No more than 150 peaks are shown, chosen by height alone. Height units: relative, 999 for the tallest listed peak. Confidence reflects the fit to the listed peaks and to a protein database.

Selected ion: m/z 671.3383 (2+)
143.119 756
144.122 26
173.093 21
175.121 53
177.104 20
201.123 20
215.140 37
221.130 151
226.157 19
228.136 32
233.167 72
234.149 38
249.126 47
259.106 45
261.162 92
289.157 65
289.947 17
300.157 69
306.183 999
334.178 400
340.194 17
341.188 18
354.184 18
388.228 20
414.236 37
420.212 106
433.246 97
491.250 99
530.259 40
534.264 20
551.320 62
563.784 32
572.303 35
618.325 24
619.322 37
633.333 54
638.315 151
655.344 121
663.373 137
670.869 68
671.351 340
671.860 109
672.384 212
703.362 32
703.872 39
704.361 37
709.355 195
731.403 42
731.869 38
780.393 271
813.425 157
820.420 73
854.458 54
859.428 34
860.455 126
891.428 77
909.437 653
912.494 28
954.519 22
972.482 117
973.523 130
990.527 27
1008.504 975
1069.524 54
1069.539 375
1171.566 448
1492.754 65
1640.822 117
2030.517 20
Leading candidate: (cam)-LYVEAAFAGESK (very likely)
Elemental formula: C61H92N14O20; Monoisotopic mass: 1340.6612 Da; Error: +0.6 ppm; Bond coverage: 9 of 11; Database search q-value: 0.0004; Protein: Neprilysin (MME, P08473); Residues: 426-437; Taxon: Homo sapiens; Residues whose order the peaks leave open: G9-E10, S11-K12
Peak annotations: 306.18 [a2+]; 1008.50 [y10+]; 143.12 [a1+]; 909.44 [y9+]; 1171.57 [y11+]; 334.18 [b2+]; 780.39 [y8+]; 709.36 [y7+]; 638.32 [y6+]; 420.21 [y4+]; 491.25 [y5+]; 433.25 [b3+]; 891.43 [y9-H2O+]; 300.16 [internal VEA]; 633.33 [b5+]; 234.15 [y2+]; 704.36 [b6+]; 144.12 [a1+ isotope]

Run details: Species: Homo sapiens. The sample: material: laser-microdissected glomeruli (FFPE kidney biopsy); clinical group: dense deposit disease. enzyme=trypsin.